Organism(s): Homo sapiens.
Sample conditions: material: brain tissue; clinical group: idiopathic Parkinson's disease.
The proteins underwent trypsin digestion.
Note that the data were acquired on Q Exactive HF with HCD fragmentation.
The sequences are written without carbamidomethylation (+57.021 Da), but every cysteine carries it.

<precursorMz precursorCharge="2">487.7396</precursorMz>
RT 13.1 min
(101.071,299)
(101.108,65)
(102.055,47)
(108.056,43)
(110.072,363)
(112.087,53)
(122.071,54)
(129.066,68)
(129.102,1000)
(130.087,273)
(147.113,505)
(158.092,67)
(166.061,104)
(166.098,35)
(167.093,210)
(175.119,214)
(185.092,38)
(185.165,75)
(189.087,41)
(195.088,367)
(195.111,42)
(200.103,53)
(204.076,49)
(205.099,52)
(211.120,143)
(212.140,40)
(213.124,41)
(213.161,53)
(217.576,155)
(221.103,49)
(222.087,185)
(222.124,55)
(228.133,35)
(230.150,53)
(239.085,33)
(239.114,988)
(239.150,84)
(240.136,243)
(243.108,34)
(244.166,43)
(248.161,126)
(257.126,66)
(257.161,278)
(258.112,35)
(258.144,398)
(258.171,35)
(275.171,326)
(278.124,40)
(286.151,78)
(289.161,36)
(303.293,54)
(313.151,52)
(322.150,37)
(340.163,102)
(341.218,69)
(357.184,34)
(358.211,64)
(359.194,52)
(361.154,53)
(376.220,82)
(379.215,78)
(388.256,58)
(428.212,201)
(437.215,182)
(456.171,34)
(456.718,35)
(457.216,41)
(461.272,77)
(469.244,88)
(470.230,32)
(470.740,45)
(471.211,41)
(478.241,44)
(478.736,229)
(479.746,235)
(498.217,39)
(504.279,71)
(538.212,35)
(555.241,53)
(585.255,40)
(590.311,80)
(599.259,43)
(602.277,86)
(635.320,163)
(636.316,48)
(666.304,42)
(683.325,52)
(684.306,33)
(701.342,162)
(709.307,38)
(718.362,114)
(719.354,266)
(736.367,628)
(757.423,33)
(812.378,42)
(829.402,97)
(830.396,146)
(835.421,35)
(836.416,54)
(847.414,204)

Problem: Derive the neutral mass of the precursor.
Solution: (m/z − 1.00728) × 2 = 973.465 Da.

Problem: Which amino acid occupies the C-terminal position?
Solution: K, lysine.

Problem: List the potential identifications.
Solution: THTMQQTK 99%

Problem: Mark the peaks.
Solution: y1 = 147.113 | y2 = 248.161 | y3 = 376.220 | y4 = 504.279 | y5 = 635.320 | y6 = 736.367 | y7++ = 437.215 | b2 = 239.114 | b3 = 340.163 | b5 = 599.259 | y1-H2O = 129.102 | y1-NH3 = 130.087 | y2-H2O = 230.150 | y3-H2O = 358.211 | y3-NH3 = 359.194 | y6-H2O = 718.362 | y7-H2O++ = 428.212 | b2-H2O = 221.103 | b3-H2O = 322.150 | b6-H2O = 709.307 | a2 = 211.120 | prec-H2O++ = 478.736 | TMQ internal = 361.154 | Imm-Q = 101.071 | Imm-K = 101.108 | Imm-H = 110.072
Apparently also in the isolation window: KQEESVQK [z=2] - b2 = 257.161 | y2 = 275.171 | y4 = 461.272 | y5 = 590.311 | b5 = 602.277 | b6 = 701.342 | y6 = 719.354 | b7 = 829.402 | y7 = 847.414